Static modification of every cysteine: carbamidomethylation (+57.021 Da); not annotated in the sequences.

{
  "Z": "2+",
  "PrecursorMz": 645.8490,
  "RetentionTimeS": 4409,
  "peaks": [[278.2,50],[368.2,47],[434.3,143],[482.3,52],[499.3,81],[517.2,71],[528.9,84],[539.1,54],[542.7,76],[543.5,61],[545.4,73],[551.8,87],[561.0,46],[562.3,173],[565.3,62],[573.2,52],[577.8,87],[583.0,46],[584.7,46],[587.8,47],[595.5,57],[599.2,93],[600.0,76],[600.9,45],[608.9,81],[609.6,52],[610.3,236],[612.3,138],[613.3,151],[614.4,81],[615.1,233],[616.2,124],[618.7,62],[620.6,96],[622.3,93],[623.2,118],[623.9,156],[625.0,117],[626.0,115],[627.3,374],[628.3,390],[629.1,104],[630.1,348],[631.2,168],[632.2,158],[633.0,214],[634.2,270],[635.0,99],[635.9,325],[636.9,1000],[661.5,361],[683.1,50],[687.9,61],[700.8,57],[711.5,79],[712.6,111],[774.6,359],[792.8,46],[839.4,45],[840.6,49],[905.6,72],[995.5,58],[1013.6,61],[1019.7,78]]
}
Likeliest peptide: LGTNMIVQGVMK
Reliability: firm
Also possible: -
Monoisotopic mass: 1289.6836 Da; Explained intensity: 35%; Cleavages seen: 8 of 11; Protein: YAP1-binding protein 1 (YBP1, P38315); Species: Saccharomyces cerevisiae; Precursor neutral mass: 1289.683 Da
Peaks accounted for: [(278.2, "y2"), (368.2, "b4-H2O"), (434.3, "y4"), (499.3, "b5-H2O"), (517.2, "b5"), (545.4, "y5-NH3"), (561.0, "y10^2"), (562.3, "y5"), (613.3, "b6-NH3"), (614.4, "b6-NH3 iso1"), (636.9, "precursor-H2O^2"), (661.5, "y6"), (711.5, "b7-H2O"), (774.6, "y7"), (840.6, "b8-NH3"), (905.6, "y8"), (1013.6, "b10"), (1019.7, "y9")]

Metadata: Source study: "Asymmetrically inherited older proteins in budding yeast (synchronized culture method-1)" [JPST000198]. The analysed material came from Saccharomyces cerevisiae. Conditions of this sample: material: mother cells; treatment: alpha-factor synchronization; time: one cell cycle after G1 release; fraction: fraction 22. Enzymatic digestion was performed using trypsin. Measured on LTQ Orbitrap. Expect fragment mass errors of up to 0.5 m/z.